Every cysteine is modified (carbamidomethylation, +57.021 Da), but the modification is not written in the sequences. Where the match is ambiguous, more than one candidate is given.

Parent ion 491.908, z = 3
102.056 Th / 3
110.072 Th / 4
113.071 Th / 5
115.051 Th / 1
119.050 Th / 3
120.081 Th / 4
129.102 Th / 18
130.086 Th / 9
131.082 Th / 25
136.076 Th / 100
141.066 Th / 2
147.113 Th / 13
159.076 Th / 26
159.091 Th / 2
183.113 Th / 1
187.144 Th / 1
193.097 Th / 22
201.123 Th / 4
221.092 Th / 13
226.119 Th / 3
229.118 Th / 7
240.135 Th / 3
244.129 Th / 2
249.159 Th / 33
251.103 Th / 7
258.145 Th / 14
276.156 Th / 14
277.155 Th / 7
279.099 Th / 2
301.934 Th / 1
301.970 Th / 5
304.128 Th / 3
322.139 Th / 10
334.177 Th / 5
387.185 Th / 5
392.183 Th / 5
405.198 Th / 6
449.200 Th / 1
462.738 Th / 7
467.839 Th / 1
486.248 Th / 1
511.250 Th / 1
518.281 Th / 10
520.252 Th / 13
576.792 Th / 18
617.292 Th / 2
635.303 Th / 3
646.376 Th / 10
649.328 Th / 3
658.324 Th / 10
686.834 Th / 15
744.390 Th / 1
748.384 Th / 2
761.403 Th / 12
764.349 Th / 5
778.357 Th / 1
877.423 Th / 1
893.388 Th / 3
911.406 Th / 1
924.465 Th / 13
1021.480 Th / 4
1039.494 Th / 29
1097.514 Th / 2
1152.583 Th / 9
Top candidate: TGYIDYDKLEEK - confident
Elemental formula: C66H100N14O24
Calculated monoisotopic mass: 1472.7035 Da
Backbone bonds with an ion: 11 of 11
Neutral mass: 1472.702 Da
Residues whose order the peaks leave open: none
Interpreted peaks:
imm Y 136.076
int(YI-CO) 249.159
y8 1039.494
b2 159.076
a2 131.082
int(GY-CO) 193.097
y1-H2O 129.102
y9++ 576.792
y11++ 686.834
y2 276.156
y2-H2O 258.145
y1 147.113
int(GY) 221.092
y7 924.465
y8++ 520.252
y6 761.403
y5 646.376
y4 518.281
y10++ 658.324
b3 322.139
y9 1152.583
y1-NH3 130.086
int(YI) 277.155
int(ID) 229.118
y7++ 462.738
int(DY-CO) 251.103
y3 405.198
y3-H2O 387.185
int(YID) 392.183
int(GYI) 334.177
y8-H2O 1021.480
int(ID-CO) 201.123
imm E 102.056
b3-H2O 304.128
int(DY) 279.099
int(DK) 244.129
b2-H2O 141.066
int(GYID) 449.200
y8-H2O++ 511.250

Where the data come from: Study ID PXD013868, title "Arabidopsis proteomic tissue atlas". The sample was sourced from Arabidopsis thaliana. enzyme=trypsin. The instrument in this experiment was Q Exactive HF; ions were fragmented by HCD.